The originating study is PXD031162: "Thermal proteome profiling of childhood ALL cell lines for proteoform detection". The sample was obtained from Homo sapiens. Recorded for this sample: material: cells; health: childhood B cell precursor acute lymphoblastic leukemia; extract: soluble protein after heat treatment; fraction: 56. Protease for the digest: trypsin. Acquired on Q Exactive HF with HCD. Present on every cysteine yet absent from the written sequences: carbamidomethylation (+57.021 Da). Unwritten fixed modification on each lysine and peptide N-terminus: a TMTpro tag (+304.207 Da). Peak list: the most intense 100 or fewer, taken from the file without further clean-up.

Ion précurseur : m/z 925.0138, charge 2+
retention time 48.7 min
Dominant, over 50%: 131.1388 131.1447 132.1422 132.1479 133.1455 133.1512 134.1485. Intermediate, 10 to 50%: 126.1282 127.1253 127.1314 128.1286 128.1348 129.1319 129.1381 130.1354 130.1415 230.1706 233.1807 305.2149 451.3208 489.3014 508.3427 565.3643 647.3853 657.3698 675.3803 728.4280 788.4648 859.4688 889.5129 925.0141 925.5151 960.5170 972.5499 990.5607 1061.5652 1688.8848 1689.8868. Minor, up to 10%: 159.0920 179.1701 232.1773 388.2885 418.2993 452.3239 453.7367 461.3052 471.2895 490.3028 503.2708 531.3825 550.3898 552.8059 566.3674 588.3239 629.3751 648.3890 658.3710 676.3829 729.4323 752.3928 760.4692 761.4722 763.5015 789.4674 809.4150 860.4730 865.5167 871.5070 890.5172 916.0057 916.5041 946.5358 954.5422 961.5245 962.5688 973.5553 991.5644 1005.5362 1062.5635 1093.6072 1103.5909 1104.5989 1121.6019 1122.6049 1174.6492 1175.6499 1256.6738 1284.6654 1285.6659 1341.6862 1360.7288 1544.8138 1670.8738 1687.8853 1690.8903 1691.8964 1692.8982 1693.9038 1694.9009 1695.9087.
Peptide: PSWITTMYGGK, probability 0.99
PTMs: only the fixed ones
Calculated mass: 1848.0101 Da
Intensity explained: 89%
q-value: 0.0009
Protein's organism: Homo sapiens
Measured neutral mass: 1848.013 Da
Stretches of unproven order: P1-S2
Identified fragments:
451.3208 → y_1
508.3427 → y_2
565.3643 → y_3
728.4280 → y_4
859.4688 → y_5
960.5170 → y_6
1061.5652 → y_7
1174.6492 → y_8
1360.7288 → y_9
489.3014 → b_2
675.3803 → b_3
788.4648 → b_4
889.5129 → b_5
990.5607 → b_6
1121.6019 → b_7
1284.6654 → b_8
1341.6862 → b_9
471.2895 → b_2-H2O
657.3698 → b_3-H2O
871.5070 → b_5-H2O
972.5499 → b_6-H2O
1103.5909 → b_7-H2O
461.3052 → a_2
647.3853 → a_3
760.4692 → a_4
962.5688 → a_6
1093.6072 → a_7
1256.6738 → a_8
916.0057 → prec-H2O++
925.0141 → prec++
159.0920 → immonium W
305.2149 → tag ion
126.1282 → reporter ion
127.1253 → reporter ion
127.1314 → reporter ion
128.1286 → reporter ion
128.1348 → reporter ion
129.1319 → reporter ion
129.1381 → reporter ion
130.1354 → reporter ion
130.1415 → reporter ion
131.1388 → reporter ion
131.1447 → reporter ion
132.1422 → reporter ion
132.1479 → reporter ion
133.1455 → reporter ion
133.1512 → reporter ion
134.1485 → reporter ion
452.3239 → y_1 13C
490.3028 → b_2 13C
566.3674 → y_3 13C
648.3890 → a_3 13C
658.3710 → b_3-H2O 13C
676.3829 → b_3 13C
729.4323 → y_4 13C
761.4722 → a_4 13C
789.4674 → b_4 13C
860.4730 → y_5 13C
890.5172 → b_5 13C
916.5041 → prec-H2O++ 13C
925.5151 → prec++ 13C
961.5245 → y_6 13C
973.5553 → b_6-H2O 13C
991.5644 → b_6 13C
1062.5635 → y_7 13C
1104.5989 → b_7-H2O 13C
1122.6049 → b_7 13C
1175.6499 → y_8 13C
1285.6659 → b_8 13C